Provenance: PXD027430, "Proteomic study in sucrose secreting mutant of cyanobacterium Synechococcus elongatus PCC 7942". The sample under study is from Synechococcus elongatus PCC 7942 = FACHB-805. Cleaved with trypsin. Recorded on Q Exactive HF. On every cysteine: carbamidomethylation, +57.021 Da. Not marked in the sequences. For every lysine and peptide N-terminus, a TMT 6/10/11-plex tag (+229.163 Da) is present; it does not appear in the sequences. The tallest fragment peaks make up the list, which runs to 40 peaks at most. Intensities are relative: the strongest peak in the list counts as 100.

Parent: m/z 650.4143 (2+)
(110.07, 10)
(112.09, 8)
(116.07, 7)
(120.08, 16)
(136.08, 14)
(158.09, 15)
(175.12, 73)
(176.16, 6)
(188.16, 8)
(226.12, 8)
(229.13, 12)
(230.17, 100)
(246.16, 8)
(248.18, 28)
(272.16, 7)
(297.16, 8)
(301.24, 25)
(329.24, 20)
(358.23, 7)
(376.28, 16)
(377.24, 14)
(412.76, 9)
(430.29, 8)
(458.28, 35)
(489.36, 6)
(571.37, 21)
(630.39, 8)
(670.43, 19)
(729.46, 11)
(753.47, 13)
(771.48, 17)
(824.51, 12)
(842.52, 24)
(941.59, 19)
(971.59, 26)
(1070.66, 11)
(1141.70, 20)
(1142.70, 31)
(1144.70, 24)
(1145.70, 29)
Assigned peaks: y1 +R (175.12); y2 +A (246.16); y6 (630.39); y7 +V (729.46); y9 +EI (971.59); b1 +V (329.24); b2 +E (458.28); b3 +I (571.37); b4 +V (670.43); b5 +T (771.48); b6 +A (842.52); b7 +V (941.59); y1-17 (158.09); y2-17 (229.13); b5-18 (753.47); b6-18 (824.51); a1 (301.24); a2 (430.29); int VTA (272.16); imm. R-17 (112.09); whole tag (230.17)
Interpretation: VEIVTAVIAR
Probability correct: 0.99
Close rivals: n/a
Molecular formula: C56[13C]4H107N14[15N]O16; Calculated monoisotopic mass: 1298.8125 Da; Precursor error: +1.2 ppm; Intensity explained: 64%; Bonds covered: 9 of 9; From protein: Pyruvate kinase (Synpcc7942_0098, Q31S39); Protein's organism: Synechococcus elongatus